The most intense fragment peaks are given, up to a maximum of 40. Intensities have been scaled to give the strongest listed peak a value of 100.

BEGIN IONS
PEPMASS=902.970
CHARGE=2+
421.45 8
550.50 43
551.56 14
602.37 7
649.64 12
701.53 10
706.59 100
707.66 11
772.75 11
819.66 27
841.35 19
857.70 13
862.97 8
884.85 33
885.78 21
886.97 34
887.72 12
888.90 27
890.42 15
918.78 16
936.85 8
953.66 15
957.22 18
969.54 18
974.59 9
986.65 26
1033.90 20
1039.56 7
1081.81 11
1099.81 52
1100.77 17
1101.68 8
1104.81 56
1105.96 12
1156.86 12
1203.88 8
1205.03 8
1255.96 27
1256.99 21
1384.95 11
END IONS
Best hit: ETEELVADVLGVEVFR (0.99)
Calculated mass: 1803.9254 Da
Share of listed intensity explained: 67%
Protein match: Eukaryotic translation initiation factor 6 (EIF6, D8T0Y2)
Protein's organism: Selaginella moellendorffii
Neutral mass: 1803.925 Da
Stretches of unproven order: E1-L5, V14-R16
Assigned peaks: y3 at 421.45; y4 at 550.50; y4 isotope at 551.56; b5 at 602.37; y5 at 649.64; b6 at 701.53; y6 at 706.59; y6 isotope at 707.66; b7 at 772.75; y7 at 819.66; y8 at 918.78; b9 at 986.65; y9 at 1033.90; b10-18 at 1081.81; b10 at 1099.81; b10 isotope at 1100.77; y10 at 1104.81; y10 isotope at 1105.96; b11 at 1156.86; y11 at 1203.88; y11 isotope at 1205.03; b12 at 1255.96; b12 isotope at 1256.99; b13 at 1384.95

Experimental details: Origin (species): Selaginella moellendorffii. Conditions of this sample: run type: fraction series; material: green tissue; extract: native protein extract, size exclusion chromatography; fraction: SEC fraction 40. The digestion used trypsin. Run on Orbitrap Fusion Lumos. MS2 resolution: low (0.5 m/z tolerance).